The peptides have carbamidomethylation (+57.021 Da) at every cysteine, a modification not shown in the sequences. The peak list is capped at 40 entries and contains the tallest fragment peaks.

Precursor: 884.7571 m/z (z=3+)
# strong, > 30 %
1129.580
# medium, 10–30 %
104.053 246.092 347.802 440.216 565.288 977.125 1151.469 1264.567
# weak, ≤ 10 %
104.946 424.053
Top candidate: MNVEQYGEEALASTPAINDMEVLK
P(correct): 60%
Alternatives: none of these - 40%
Neutral mass: 2651.249 Da
Matched peaks:
m/z 104.053: Imm-M
m/z 246.092: b2
m/z 1129.580: y10
m/z 1151.469: b10
m/z 1264.567: b11

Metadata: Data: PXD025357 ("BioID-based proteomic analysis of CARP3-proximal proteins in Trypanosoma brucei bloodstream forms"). Organism: Trypanosoma brucei. Sample details: material: cells; time: bloodstream form. Digested with trypsin. MS/MS acquired on Q Exactive. Where isotope peaks gave a fragment's charge, it was converted to its singly charged m/z.